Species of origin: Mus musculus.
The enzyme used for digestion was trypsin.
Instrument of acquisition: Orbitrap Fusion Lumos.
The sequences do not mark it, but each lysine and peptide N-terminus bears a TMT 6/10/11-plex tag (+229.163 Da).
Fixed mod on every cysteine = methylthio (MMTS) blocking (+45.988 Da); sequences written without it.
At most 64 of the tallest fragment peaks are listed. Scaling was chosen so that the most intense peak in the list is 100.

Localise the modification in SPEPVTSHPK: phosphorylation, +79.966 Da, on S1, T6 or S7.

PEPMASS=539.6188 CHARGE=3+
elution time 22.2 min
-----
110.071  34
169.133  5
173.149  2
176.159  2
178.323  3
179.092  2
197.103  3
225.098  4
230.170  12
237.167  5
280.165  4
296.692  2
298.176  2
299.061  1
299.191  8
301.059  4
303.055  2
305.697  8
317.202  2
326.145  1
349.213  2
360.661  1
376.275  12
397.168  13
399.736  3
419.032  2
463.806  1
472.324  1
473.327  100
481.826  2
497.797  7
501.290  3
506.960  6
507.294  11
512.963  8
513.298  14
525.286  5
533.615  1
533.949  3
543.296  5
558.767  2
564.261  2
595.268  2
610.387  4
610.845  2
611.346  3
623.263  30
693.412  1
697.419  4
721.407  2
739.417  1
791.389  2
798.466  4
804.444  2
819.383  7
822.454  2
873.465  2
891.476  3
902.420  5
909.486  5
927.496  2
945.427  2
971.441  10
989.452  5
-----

There is a fit between b1 at 397.168, y7^2 at 497.797 and b3 at 623.263 and S1, and none between b1 at 397.168, y7^2 at 497.797 and b3 at 623.263 and T6. S1 fits b1 at 397.168, y7^2 at 497.797 and b3 at 623.263; the alternative, S7, fails to. The site is S1, and the peptide is written S[+79.9663]PEPVTSHPK.

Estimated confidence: 0.99
Peak annotations: {"immonium H": 110.07, "int(SH-CO)": 197.10, "int(SH)": 225.10, "tag ion": 230.17, "y2^2": 237.17, "int(PVT-H2O)": 280.17, "int(PVT)": 298.18, "y3^2": 305.70, "int(TSH)": 326.15, "y4^2": 349.21, "y1": 376.28, "b1": 397.17, "y5^2": 399.74, "y2": 473.33, "y7^2": 497.80, "p-H3PO4^3": 506.96, "p-H3PO4^3+i": 507.29, "b3-H3PO4": 525.29, "p-H2O^3": 533.62, "a3": 595.27, "y3": 610.39, "y9^2": 610.85, "b3": 623.26, "y4": 697.42, "b5-H3PO4": 721.41, "a5": 791.39, "y5": 798.47, "b5": 819.38, "b6-H3PO4": 822.45, "b6-H2O": 902.42, "b7-H3PO4": 909.49, "b7-H2O": 989.45}